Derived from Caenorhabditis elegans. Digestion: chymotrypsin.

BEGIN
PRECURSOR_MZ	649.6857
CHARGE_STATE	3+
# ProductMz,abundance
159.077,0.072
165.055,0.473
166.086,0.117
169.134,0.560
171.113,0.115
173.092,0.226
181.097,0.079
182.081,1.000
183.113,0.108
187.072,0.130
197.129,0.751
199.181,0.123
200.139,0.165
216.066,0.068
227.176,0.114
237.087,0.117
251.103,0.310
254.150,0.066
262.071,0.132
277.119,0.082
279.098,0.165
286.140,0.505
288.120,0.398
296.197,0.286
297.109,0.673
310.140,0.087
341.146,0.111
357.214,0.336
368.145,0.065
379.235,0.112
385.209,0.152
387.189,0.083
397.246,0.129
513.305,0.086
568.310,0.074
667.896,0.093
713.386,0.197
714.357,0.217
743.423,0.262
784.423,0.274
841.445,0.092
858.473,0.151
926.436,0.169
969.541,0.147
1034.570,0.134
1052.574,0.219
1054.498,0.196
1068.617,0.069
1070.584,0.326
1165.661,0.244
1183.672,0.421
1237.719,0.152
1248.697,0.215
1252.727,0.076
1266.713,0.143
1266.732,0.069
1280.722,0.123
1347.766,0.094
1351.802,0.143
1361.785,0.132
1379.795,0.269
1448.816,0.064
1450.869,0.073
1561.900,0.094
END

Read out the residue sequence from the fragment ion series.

The neutral mass is 1946.035 Da for the 3+ precursor at m/z 649.6857.

Starting from water plus a proton (19.018), the y series reads from the C-terminus:
y1 182.081: +163.063 = Y
y2 297.109: +115.028 = D
y3 368.145: +71.036 = A
From the end of the y ladder to the whole peptide (MH+): 1578.90 = a gap (residues unknown)

b series (read from the N-terminus; start 1.007, a proton):
b2 171.113: +170.106 = a gap that fits A + V, or G + L/I (order open)
b3 286.140: +115.027 = D
b4 385.209: +99.069 = V
b5 513.305: +128.096 = K
b7 713.386: +200.081 = a gap that fits A + E (order open)
b8 784.423: +71.037 = A
b9 841.445: +57.022 = G
b10 969.541: +128.096 = K
b11 1070.584: +101.043 = T
b12 1183.672: +113.088 = L/I
b13 1280.722: +97.050 = P
b14 1379.795: +99.073 = V

The complement of y 368.145 lies 200.11 from b 1379.795: a gap that fits L/I + S, or T + V (order open)

From these steps alone: [gap 170.106]DVK[gap 200.081]AGKTLPV[gap 200.11]ADY. L = Leu or Ile.

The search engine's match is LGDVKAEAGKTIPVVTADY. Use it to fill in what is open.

170.106: LG, 170.106 by calculation
200.081: AE, 200.080 by calculation
200.11: VT, 200.116 by calculation
Its calculated mass is 1946.036 Da, and the precursor gives 1946.035.

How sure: high
Matched peaks: {"internal AD-CO": 159.08, "internal PV-CO": 169.13, "b2": 171.11, "internal TA": 173.09, "y1": 182.08, "internal AD": 187.07, "internal PV": 197.13, "internal KA": 200.14, "y2-H2O": 279.10, "b3": 286.14, "internal TAD": 288.12, "internal PVV": 296.20, "y2": 297.11, "a4": 357.21, "y3": 368.15, "b4": 385.21, "internal VTAD": 387.19, "internal PVVT": 397.25, "b5": 513.31, "b7": 713.39, "b8": 784.42, "b9": 841.45, "b10": 969.54, "b11-H2O": 1052.57, "b11": 1070.58, "b12-H2O": 1165.66, "b12": 1183.67, "a13": 1252.73, "b13": 1280.72, "a14": 1351.80, "b14-H2O": 1361.79, "b14": 1379.80, "b16-H2O": 1561.90}